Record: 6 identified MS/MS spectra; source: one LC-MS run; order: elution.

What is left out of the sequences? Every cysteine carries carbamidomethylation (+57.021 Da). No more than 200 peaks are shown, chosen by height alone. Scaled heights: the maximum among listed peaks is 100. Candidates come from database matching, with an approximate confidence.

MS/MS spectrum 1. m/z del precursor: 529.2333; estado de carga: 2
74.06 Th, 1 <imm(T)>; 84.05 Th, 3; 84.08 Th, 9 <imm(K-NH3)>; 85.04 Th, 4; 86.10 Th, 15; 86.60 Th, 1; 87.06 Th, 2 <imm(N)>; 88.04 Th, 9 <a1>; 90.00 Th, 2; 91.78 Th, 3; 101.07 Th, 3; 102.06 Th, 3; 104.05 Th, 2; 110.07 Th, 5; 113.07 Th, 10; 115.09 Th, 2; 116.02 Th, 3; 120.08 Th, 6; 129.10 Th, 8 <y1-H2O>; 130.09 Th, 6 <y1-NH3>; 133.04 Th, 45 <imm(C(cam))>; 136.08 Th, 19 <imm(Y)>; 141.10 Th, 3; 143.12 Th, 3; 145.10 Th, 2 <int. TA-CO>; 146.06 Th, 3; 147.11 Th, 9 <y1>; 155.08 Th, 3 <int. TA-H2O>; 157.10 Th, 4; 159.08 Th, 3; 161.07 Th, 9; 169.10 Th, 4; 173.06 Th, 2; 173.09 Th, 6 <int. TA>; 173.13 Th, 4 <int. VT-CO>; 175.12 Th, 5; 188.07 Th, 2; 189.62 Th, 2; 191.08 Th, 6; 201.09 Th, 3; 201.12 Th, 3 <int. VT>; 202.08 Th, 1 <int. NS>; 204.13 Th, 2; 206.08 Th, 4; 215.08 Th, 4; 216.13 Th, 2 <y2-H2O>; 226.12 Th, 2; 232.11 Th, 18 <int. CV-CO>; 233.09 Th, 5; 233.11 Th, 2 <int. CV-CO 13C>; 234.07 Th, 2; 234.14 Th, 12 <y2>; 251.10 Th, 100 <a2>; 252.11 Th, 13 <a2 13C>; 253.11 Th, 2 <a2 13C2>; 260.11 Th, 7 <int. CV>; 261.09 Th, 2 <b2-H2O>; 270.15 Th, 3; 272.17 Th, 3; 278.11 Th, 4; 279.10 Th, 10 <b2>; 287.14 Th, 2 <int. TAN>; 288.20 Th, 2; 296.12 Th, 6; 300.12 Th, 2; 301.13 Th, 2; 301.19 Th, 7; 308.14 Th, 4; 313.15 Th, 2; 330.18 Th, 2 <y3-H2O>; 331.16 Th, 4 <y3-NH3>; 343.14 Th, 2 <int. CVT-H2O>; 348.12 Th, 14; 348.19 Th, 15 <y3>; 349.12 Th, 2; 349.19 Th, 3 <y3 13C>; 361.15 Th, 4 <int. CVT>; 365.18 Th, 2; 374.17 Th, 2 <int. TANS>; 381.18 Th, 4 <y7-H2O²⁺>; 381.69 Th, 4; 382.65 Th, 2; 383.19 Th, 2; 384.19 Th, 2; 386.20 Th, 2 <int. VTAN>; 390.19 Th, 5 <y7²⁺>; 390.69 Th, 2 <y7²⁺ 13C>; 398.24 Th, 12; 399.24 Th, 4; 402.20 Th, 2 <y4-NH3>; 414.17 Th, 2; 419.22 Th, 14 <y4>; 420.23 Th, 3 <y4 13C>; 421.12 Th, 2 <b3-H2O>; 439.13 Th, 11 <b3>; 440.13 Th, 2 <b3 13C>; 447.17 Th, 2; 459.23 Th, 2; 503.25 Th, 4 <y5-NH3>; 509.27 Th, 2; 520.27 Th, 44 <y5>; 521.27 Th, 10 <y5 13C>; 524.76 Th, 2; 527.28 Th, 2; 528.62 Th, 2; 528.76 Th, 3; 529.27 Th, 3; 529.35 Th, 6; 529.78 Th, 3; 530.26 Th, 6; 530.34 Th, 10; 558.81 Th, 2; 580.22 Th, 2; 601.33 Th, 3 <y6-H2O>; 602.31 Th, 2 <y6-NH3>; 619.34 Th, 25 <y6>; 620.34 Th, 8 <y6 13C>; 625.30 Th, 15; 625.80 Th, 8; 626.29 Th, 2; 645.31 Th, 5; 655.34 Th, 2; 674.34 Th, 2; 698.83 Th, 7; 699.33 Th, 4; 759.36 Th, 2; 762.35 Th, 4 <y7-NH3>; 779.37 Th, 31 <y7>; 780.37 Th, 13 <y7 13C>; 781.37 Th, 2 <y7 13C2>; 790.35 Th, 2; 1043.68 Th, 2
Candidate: DYCVTANSK [99%]
PTMs: only the fixed ones; Molecular formula: C43H68N12O17S; Monoisotopic mass: 1056.4546 Da; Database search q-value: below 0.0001; From protein: L-lactate dehydrogenase A chain (Ldha, P06151); Neutral mass: 1056.452 Da

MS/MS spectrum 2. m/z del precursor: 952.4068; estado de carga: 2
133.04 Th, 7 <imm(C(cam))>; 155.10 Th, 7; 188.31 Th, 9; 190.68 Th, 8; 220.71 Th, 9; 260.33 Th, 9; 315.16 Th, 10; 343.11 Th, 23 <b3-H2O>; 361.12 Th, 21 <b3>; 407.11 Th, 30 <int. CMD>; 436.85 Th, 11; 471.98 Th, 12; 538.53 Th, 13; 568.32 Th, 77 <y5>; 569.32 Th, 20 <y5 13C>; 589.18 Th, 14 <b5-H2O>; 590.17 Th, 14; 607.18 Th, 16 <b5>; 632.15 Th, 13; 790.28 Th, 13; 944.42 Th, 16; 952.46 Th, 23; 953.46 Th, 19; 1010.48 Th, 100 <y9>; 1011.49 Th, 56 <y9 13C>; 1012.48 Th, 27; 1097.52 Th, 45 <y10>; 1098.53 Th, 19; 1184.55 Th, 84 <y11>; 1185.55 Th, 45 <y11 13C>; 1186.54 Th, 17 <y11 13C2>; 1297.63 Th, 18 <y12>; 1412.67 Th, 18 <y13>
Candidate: EACMDISSPGCQPPAQR [90%]
PTMs: only the fixed ones; Molecular formula: C75H122N24O28S3; Monoisotopic mass: 1902.8023 Da; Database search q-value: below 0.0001; Neutral mass: 1902.799 Da

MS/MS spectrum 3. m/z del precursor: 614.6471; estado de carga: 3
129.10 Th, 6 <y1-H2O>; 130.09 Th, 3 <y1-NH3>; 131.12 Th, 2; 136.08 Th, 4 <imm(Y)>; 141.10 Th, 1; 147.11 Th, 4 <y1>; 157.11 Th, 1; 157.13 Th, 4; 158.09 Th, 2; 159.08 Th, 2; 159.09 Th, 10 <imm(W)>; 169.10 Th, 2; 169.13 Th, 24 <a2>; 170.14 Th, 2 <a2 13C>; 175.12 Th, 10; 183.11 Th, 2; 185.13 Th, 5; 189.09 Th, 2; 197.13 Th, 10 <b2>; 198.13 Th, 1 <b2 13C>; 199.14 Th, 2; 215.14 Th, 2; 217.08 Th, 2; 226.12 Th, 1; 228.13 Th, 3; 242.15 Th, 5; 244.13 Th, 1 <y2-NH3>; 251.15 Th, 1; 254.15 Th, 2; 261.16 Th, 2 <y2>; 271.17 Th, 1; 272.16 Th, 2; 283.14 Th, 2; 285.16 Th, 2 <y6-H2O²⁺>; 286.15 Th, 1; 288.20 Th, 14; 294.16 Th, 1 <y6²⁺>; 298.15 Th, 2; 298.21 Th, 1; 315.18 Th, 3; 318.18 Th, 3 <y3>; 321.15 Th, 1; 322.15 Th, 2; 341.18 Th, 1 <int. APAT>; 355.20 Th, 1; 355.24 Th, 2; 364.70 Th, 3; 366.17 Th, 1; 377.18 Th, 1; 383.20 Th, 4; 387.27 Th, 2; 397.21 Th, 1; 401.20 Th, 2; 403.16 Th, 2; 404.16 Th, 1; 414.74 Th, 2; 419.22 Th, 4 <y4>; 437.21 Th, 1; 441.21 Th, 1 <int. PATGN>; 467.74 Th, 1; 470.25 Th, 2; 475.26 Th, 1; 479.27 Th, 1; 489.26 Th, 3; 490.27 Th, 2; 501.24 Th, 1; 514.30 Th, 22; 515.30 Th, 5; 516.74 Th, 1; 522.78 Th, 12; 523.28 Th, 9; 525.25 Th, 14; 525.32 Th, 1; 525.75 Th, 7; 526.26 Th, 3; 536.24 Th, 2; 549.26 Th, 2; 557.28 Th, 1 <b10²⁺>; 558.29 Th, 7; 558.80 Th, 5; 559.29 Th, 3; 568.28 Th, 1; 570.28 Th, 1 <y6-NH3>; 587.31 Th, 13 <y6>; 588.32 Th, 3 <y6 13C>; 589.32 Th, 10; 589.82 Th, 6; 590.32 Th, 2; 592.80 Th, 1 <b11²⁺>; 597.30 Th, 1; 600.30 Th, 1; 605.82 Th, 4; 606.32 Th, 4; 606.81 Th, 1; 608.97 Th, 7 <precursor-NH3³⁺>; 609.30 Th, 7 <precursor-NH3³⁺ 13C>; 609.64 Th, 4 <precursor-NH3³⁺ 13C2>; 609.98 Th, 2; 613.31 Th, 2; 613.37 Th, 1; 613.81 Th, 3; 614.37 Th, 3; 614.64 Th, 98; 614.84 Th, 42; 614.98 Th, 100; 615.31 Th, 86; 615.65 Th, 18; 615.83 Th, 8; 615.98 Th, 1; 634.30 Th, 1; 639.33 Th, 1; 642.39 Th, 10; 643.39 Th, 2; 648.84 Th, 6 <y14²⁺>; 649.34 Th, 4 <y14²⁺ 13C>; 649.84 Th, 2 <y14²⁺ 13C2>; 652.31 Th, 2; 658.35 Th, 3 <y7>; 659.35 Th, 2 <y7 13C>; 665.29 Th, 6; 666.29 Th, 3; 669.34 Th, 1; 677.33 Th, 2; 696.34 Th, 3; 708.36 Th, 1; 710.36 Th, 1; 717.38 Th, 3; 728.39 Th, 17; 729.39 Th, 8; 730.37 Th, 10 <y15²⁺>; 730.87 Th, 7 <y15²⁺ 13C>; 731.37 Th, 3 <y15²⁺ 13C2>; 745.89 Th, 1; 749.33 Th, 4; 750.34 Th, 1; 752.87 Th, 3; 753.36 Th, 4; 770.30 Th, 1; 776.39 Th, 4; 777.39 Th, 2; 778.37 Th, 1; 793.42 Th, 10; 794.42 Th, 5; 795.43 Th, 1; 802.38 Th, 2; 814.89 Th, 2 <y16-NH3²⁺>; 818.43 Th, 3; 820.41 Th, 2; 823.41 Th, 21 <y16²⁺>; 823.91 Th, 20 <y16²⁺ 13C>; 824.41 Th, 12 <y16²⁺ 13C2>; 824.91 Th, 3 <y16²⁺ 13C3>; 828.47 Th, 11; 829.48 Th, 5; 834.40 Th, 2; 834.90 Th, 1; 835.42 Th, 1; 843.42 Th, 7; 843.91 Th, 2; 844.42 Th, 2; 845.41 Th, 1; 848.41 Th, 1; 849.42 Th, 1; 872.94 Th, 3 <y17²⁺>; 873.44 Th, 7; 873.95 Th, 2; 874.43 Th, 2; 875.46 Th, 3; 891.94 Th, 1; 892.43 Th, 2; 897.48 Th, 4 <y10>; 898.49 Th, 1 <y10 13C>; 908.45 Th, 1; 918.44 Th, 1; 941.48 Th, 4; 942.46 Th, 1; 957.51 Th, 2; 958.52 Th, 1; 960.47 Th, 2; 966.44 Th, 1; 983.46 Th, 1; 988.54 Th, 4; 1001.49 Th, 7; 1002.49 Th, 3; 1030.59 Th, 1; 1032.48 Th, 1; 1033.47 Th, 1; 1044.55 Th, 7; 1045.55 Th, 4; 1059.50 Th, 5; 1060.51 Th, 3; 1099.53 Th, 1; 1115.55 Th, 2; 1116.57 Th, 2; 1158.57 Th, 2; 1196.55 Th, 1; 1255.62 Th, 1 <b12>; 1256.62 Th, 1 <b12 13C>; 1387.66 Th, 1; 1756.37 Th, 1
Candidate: PVWYAGRDPAAAPATGNK [90%]
PTMs: none; Molecular formula: C83H124N24O24; Monoisotopic mass: 1840.9220 Da; Neutral mass: 1840.919 Da
Probable second peptide in the scan: RYSEELRDPSSALYR (3+), giving y1 175.12, b4 536.24, b5 665.29, b6 778.37, y7 793.42, y8 908.45

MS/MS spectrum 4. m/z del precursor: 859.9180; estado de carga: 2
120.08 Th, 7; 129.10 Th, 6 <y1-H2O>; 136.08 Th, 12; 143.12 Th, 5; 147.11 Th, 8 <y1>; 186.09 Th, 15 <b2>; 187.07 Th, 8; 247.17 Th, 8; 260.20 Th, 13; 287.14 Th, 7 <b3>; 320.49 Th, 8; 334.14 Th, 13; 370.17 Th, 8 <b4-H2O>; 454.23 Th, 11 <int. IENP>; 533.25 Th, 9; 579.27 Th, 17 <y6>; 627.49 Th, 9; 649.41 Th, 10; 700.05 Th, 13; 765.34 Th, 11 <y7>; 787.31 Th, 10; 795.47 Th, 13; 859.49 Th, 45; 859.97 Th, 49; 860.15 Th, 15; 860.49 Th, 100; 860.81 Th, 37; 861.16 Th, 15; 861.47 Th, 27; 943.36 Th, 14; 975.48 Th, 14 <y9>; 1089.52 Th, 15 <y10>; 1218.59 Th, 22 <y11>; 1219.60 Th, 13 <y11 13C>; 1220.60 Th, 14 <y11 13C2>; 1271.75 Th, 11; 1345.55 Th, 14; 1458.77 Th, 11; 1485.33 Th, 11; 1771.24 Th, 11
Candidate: GQTTIENPLWSSSGNK [99%]
PTMs: none; Molecular formula: C73H115N21O27; Monoisotopic mass: 1717.8271 Da; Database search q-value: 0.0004; From protein: MAM domain-containing glycosylphosphatidylinositol anchor protein 2 (Mdga2, P60755); Neutral mass: 1717.821 Da

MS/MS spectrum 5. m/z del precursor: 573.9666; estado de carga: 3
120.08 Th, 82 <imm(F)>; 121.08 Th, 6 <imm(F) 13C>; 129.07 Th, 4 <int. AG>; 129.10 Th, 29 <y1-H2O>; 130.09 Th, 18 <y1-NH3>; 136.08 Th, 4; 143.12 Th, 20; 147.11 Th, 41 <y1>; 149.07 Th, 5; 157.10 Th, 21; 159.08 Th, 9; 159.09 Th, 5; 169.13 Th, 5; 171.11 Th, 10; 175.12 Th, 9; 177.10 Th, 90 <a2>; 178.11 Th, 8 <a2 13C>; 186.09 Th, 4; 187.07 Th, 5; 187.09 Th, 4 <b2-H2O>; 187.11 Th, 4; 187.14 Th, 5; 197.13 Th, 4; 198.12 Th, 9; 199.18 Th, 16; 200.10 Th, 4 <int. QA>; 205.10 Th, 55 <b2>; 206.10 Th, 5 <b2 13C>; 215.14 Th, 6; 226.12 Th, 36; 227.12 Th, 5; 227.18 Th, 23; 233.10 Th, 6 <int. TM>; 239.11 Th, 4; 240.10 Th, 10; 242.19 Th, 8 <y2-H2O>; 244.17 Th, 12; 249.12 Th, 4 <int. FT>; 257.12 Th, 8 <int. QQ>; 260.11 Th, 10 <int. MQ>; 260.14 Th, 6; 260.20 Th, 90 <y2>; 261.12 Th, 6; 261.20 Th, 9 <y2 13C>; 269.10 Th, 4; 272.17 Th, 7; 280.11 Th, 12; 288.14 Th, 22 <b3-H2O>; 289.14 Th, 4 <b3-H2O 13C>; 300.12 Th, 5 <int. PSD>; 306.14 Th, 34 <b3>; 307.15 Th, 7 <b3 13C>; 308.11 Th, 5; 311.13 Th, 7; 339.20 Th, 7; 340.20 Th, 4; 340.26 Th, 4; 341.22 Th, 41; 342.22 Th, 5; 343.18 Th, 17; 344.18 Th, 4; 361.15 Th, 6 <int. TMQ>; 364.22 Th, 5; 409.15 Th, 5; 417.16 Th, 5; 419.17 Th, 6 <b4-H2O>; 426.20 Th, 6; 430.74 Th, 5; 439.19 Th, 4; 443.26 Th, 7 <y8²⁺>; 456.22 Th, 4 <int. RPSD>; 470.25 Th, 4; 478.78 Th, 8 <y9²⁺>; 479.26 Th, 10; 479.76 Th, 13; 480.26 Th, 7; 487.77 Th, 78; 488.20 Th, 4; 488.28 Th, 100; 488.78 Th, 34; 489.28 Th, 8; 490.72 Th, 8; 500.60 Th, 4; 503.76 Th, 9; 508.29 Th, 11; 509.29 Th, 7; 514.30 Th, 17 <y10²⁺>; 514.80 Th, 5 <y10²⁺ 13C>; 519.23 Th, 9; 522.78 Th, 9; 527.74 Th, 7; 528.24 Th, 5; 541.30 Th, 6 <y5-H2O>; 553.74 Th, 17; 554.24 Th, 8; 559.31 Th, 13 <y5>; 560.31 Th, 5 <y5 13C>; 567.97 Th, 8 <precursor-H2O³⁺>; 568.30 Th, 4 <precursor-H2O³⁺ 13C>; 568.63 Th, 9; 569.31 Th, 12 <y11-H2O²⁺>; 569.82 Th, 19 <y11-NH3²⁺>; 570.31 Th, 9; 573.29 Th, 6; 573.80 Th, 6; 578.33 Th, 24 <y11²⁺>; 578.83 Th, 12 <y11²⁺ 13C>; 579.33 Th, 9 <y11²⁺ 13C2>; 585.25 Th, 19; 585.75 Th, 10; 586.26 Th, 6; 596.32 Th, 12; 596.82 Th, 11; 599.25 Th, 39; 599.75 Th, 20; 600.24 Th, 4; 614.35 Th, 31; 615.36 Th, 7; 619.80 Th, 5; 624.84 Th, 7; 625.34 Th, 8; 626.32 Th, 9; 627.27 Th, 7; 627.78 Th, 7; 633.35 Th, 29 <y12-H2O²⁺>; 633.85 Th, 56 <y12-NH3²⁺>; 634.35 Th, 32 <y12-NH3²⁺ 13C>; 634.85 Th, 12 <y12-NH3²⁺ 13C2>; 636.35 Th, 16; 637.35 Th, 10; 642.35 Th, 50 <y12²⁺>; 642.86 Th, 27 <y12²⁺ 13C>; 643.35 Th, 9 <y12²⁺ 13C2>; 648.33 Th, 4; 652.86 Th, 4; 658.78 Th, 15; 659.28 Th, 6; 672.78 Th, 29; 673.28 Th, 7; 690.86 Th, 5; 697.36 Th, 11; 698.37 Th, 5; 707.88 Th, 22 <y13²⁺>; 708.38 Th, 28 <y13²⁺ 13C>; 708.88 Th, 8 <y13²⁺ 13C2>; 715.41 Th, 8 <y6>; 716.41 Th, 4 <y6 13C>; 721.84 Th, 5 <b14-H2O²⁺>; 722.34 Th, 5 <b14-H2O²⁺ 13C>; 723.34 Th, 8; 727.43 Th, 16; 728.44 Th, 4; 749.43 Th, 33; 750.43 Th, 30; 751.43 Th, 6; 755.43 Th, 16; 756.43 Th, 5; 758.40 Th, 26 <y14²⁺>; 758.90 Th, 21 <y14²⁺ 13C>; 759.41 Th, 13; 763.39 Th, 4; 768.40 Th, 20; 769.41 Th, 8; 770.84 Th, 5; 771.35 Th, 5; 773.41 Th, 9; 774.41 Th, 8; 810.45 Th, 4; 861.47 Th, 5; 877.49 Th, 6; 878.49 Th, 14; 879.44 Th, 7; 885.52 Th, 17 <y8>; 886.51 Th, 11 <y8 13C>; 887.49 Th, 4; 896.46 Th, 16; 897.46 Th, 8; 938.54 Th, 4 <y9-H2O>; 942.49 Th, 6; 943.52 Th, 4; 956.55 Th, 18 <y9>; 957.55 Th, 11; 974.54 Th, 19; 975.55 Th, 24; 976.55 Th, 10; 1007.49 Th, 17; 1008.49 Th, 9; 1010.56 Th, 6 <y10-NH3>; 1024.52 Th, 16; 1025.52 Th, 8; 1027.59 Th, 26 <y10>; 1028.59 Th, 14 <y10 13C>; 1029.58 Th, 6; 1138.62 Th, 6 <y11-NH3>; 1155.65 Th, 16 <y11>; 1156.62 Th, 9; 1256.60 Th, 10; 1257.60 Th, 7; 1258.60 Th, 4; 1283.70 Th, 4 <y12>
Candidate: GFTMQQAAGLRPSDLK [99%]
PTMs: none; Molecular formula: C74H122N22O23S; Monoisotopic mass: 1718.8774 Da; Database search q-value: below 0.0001; From protein: Retinaldehyde-binding protein 1 (Rlbp1, Q9Z275); Neutral mass: 1718.878 Da
Probable second peptide in the scan: AVPQLQGYLR (2+), giving b2 171.11, y1 175.12, y4 508.29, y5 636.35, y6 749.43, y7 877.49, y8 974.54

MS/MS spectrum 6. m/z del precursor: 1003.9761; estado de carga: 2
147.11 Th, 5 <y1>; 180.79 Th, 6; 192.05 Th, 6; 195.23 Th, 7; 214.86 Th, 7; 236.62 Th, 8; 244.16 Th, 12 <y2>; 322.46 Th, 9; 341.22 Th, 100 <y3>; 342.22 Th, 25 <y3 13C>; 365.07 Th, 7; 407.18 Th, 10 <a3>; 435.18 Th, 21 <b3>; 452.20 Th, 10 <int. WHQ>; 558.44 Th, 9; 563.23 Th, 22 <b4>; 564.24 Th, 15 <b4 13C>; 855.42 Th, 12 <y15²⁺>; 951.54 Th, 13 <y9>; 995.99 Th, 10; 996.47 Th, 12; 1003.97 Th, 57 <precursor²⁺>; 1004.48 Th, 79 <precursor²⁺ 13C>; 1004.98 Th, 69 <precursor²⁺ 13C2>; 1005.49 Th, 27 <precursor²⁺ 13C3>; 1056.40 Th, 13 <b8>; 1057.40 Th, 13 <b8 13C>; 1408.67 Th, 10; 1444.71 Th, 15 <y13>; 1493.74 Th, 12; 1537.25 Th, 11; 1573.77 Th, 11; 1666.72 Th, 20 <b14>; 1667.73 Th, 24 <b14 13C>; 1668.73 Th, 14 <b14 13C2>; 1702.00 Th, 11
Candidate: [Gln->pyro-Glu]-QWHQEGCFPVLTAEPPK [90%]
PTMs: cyclisation to pyroglutamate on the N-terminus; Molecular formula: C92H131N23O26S; Monoisotopic mass: 2005.9356 Da; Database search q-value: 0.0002; From protein: Beta-crystallin B1 (Crybb1, Q9WVJ5); Neutral mass: 2005.938 Da

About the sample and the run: In terms of species, the sample is from Mus musculus. Retinal proteomes of inherited retinal degeneration mouse models were compared with age- and sex-matched wild-type mice to find shared disease pathways and possible drug targets in retinitis pigmentosa. This set holds the rd10 cohort reared in darkness to postnatal day 28, then moved to cyclic light and sampled at postnatal day 38, with 6 rd10 and 6 wild-type retinas analysed by data-dependent acquisition. Protein cleavage by trypsin. Data were collected with HCD fragmentation on Q Exactive.